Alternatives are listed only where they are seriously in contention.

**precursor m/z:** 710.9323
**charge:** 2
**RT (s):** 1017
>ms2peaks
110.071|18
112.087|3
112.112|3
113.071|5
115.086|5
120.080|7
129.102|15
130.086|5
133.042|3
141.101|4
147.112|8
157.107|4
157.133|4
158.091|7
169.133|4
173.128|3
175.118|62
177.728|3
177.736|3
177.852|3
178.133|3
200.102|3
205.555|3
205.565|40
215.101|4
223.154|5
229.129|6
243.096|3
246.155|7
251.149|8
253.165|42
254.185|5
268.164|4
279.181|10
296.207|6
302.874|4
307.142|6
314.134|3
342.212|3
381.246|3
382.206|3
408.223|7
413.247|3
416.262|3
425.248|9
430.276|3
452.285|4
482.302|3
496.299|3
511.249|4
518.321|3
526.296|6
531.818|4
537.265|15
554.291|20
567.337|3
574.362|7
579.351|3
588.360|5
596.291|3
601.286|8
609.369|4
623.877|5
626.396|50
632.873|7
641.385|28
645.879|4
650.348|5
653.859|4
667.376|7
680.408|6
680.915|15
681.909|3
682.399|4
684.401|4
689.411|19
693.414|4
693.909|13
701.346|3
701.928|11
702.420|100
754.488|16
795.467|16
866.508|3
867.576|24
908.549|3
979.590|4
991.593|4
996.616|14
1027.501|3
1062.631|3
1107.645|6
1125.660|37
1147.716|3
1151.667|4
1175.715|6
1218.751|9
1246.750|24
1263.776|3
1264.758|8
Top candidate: (+26.02)-LREELKPVALAR
How sure: 85%
Competing matches: none
Modifications: an acetaldehyde adduct on the N-terminus
Backbone bonds with an ion: 10 of 11
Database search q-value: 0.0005
Protein: Lipoamide acyltransferase component of branched-chain alpha-keto acid dehydrogenase complex, mitochondrial (Dbt, P53395)
Location: 290-301
Order not shown by the fragments: P7-V8
Fragment assignments: imm. R-NH3 at 112.087; a1 at 112.112; y1-H2O at 157.107; y1-NH3 at 158.091; y1 at 175.118; y2-NH3 at 229.129; y2 at 246.155; internal-PVA at 268.164; b2-NH3 at 279.181; b2 at 296.207; y3-NH3 at 342.212; internal-PVAL at 381.246; b3-NH3 at 408.223; y4-NH3 at 413.247; b3 at 425.248; y4 at 430.276; internal-PVALA at 452.285; b8++ at 496.299; a4 at 526.296; b9++ at 531.818; b4-NH3 at 537.265; b4 at 554.291; b10-H2O++ at 579.351; b10++ at 588.360; y6-NH3 at 609.369; b11++ at 623.877; y6 at 626.396; y11-NH3++ at 632.873; y11++ at 641.385; b5-NH3 at 650.348; b5 at 667.376; precursor-H2O++ at 701.928; precursor-NH3++ at 702.420; y7 at 754.488; b6 at 795.467; y8 at 867.576; y9-NH3 at 979.590; b8 at 991.593; y9 at 996.616; b9 at 1062.631; y10-H2O at 1107.645; y10 at 1125.660; a10 at 1147.716; b10 at 1175.715; a11 at 1218.751; b11 at 1246.750

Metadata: The origin of the sample is Mus musculus. Sample details: treatment: anti-DBT antibody pull-down. Digested with trypsin. MS/MS on Q Exactive, fragmentation by HCD.